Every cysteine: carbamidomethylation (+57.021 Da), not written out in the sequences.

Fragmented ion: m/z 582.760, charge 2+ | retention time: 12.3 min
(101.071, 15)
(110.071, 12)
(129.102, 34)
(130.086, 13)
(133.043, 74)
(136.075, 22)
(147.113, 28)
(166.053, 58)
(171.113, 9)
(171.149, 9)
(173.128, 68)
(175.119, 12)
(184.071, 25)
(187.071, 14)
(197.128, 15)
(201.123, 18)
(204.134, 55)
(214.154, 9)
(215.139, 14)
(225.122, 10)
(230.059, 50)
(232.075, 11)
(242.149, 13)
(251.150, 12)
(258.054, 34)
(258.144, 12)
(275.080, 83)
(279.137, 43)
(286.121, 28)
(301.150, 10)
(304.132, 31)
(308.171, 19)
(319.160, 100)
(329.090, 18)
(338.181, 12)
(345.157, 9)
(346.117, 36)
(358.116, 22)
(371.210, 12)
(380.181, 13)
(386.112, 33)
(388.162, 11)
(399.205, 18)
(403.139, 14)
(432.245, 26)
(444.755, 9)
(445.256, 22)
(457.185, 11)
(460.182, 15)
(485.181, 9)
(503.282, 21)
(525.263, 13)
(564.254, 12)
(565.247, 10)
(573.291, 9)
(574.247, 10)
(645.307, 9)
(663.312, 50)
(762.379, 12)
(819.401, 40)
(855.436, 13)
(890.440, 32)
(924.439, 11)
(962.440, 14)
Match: CNAGVCALN[Deamidated]GK
Reliability: near certain
Alternatives: none
Modifications: deamidation on N9 | Elemental formula: C45H77N15O17S2 | Matched intensity: 52% | Taxon: Homo sapiens | Observed mass: 1163.505 Da
Marked peaks:
147.113	y1
204.134	y2
319.160	y3
432.245	y4
503.282	y5
663.312	y6
762.379	y7
819.401	y8
890.440	y9
275.080	b2
346.117	b3
403.139	b4
129.102	y1-H2O
130.086	y1-NH3
301.150	y3-H2O
258.054	b2-NH3
329.090	b3-NH3
386.112	b4-NH3
485.181	b5-NH3
133.043	a1
574.247	precursor-NH3++
232.075	internal CA
345.157	internal CAL
388.162	internal AGVC
460.182	internal CALN[Deamidated]

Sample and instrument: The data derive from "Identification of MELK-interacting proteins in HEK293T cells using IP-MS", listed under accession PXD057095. Sample organism: Homo sapiens. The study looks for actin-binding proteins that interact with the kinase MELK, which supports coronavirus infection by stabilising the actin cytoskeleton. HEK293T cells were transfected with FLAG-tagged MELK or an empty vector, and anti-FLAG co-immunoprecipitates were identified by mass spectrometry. Protease for the digest: trypsin. The fragmentation method was HCD, and the measurements were made on Q Exactive HF.